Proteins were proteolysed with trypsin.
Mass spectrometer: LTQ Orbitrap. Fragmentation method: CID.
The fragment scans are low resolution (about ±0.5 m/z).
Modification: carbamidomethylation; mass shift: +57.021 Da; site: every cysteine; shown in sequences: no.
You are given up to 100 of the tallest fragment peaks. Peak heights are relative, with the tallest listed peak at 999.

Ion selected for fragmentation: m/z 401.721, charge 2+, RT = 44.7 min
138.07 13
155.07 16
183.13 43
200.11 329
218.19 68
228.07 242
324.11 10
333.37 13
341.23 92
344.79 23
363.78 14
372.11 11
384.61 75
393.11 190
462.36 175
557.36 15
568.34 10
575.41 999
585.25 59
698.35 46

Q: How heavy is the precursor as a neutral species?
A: 801.427 Da, where the mass equals 2 times (m/z − 1.00728).

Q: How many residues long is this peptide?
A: Its length is 7 residues.

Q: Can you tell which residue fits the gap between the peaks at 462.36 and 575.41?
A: Gap: 113.05 | Match: leucine or isoleucine (L/I) | Residue mass: 113.08

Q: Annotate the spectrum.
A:
mz,ion
200.11,a2
218.19,y2
228.07,b2
341.23,b3
344.79,y6^2
462.36,y4
575.41,y5
585.25,b5

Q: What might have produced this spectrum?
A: {"NLLEDAK": "almost certain, 99%"}

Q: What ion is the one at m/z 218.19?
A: The identity of the m/z 218.19 peak is y2: the last 2 residues (AK), charge 1+.

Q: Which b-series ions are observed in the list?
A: b2, b3 and b5.

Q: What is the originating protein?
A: Extracellular solute-binding protein (E0H31_26925, A0A8G2MQG1, Rhizobium leguminosarum), residues 191 to 197 (other genes whose proteins hold it: 2).

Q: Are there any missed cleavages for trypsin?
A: None were missed.